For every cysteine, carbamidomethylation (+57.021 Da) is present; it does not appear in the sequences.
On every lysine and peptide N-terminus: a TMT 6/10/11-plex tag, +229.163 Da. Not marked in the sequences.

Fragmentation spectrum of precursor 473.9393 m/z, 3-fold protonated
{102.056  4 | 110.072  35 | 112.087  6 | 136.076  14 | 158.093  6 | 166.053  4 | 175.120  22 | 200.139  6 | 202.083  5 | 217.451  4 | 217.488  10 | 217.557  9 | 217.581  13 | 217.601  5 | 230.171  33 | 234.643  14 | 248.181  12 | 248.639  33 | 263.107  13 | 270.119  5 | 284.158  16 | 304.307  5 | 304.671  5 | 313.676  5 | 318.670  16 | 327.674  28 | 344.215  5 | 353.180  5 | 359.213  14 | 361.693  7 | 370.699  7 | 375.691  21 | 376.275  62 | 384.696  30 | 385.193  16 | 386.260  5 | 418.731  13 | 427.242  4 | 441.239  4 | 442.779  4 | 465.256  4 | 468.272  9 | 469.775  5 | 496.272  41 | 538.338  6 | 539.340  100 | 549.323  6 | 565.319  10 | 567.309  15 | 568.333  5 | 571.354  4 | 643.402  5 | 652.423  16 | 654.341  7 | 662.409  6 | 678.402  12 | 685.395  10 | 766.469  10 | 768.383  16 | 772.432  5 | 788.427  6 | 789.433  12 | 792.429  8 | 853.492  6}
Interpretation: EHASNIYK
Confidence: secure
Competing matches: none
Elemental formula: C58[13C]8H104N14[15N]2O18 | Calculated mass: 1418.7924 Da | Mass error: +2.6 ppm | Matched intensity: 63% | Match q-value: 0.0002 | Taxon: Rattus norvegicus | Observed mass: 1418.796 Da
Ions assigned: y1 at 376.275, y2 at 539.340, y3 at 652.423, y4 at 766.469, y5 at 853.492, b1 at 359.213, b2 at 496.272, b2(2+) at 248.639, b3 at 567.309, b3(2+) at 284.158, b4 at 654.341, b4(2+) at 327.674, b5 at 768.383, b5(2+) at 384.696, b6(2+) at 441.239, b4-18(2+) at 318.670, b5-18(2+) at 375.691, a2 at 468.272, int(SN) at 202.083, immonium E at 102.056, immonium H at 110.072, immonium Y at 136.076, intact tag at 230.171

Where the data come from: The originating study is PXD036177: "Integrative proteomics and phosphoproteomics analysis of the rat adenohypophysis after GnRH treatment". In terms of species, the sample is from Rattus norvegicus. Sample details: material: adenohypophysis; multiplexed conditions: negative control and GnRH (gonadorelin) treated. The proteins were cleaved with trypsin. The measurements used Q Exactive HF as the mass spectrometer and HCD for fragmentation.